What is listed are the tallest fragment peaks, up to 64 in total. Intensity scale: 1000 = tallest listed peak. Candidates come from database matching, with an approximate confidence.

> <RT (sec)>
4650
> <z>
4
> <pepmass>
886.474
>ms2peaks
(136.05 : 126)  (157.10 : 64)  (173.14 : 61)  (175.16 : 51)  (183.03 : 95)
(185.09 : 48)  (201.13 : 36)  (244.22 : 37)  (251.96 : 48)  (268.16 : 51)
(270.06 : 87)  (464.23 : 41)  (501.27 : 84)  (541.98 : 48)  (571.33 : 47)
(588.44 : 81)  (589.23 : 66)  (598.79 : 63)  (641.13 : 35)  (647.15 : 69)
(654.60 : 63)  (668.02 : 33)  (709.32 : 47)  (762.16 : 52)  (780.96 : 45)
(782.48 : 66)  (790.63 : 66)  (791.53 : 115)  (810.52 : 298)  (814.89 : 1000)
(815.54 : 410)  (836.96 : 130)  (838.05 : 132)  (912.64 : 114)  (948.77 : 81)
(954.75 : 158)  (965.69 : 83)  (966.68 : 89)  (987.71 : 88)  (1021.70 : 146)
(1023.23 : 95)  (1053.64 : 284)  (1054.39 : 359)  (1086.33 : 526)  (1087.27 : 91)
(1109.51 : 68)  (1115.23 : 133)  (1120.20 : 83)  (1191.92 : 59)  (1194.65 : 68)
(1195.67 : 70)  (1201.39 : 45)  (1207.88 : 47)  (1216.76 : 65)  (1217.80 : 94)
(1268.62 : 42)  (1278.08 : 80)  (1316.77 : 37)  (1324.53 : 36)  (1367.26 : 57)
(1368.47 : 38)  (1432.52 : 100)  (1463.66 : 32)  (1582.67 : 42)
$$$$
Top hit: VTSPPTVQSTISSSPIHQLSSTIGTYATLSPTKR
Estimated probability: 0.99
Mods: none | Chemical formula: C154H256N42O53 | Explained intensity: 37% | Bonds covered: 12 of 33 | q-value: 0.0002 | Protein: Catenin delta-2 (Ctnnd2, O35927) | Neutral mass: 3541.867 Da | Order not shown by the fragments: V1-T2, S3-P4, P5-T6, S9-I11, P15-H17, Q18-I23, G24-L29, P31-K33
Fragment annotation: 136.05 is imm. Y; 157.10 is y1-H2O; 173.14 is a2; 175.16 is y1; 183.03 is b2-H2O; 201.13 is b2; 270.06 is b3-H2O; 464.23 is b5-H2O; 501.27 is y4; 571.33 is y5-NH3; 588.44 is y5; 810.52 is b8; 912.64 is y17²⁺; 954.75 is y27³⁺; 987.71 is y28³⁺; 1053.64 is y30³⁺; 1086.33 is y20²⁺; 1115.23 is y32³⁺; 1194.65 is y11; 1216.76 is y23²⁺; 1268.62 is b13-NH3; 1367.26 is y26²⁺

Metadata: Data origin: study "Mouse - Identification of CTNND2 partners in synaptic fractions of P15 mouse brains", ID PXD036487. Taxon: Mus musculus. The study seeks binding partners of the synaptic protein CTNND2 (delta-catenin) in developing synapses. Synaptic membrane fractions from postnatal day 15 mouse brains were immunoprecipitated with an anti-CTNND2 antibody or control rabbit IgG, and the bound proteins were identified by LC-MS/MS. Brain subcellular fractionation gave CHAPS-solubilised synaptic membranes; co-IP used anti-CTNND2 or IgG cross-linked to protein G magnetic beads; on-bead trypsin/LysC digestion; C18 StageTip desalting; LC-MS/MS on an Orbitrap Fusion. Sample details: strain: Swiss; material: brain synaptic membrane fraction; time: postnatal day 15. The digest was prepared with trypsin. Setup: Orbitrap Fusion, HCD. Fragments were measured at unit resolution, so match them within 0.5 m/z.